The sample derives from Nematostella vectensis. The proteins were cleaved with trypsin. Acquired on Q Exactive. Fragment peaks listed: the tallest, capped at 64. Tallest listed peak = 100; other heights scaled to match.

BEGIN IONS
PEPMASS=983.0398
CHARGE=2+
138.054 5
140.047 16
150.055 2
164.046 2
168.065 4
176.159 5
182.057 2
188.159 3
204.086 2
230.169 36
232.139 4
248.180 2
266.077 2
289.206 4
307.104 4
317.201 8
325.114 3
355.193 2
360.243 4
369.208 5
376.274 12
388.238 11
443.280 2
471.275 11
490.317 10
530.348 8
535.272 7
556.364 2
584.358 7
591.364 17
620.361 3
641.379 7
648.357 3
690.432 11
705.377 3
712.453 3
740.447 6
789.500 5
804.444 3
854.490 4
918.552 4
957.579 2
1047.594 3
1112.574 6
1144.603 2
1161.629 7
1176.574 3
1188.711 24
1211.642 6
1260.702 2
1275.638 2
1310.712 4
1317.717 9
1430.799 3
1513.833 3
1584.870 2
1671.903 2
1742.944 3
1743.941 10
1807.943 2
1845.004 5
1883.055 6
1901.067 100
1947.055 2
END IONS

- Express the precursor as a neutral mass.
  1964.065 Da [(m/z − 1.00728) × 2].

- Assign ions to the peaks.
  376.274 = y1 | 490.317 = y2 | 591.364 = y3 | 690.432 = y4 | 789.500 = y5 | 1161.629 = y8 | 1260.702 = y9 | 1317.717 = y10 | 1430.799 = y11 | 317.201 = b1 | 388.238 = b2 | 535.272 = b3 | 648.357 = b4 | 705.377 = b5 | 804.444 = b6 | 1176.574 = b9 | 1275.638 = b10 | 1144.603 = y8-NH3 | 1513.833 = y12-CH4SO | 1584.870 = y13-CH4SO | 471.275 = b3-CH4SO | 584.358 = b4-CH4SO | 641.379 = b5-CH4SO | 740.447 = b6-CH4SO | 854.490 = b7-CH4SO | 1112.574 = b9-CH4SO | 1211.642 = b10-CH4SO | 1310.712 = b11-CH4SO | 289.206 = a1 | 360.243 = a2 | 620.361 = a4 | 230.169 = intact tag

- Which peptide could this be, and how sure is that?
  [TMT6plex]-SAM[Oxidation]IGVNEEVVTNK[TMT6plex], near certain, 99%

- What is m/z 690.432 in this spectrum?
  The identity of the m/z 690.432 peak is y4: the last 4 residues (VTNK), charge 1+.

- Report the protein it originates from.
  alkaline phosphatase (NEMVEDRAFT_v1g162264, A7RSL3), residues 129 to 142.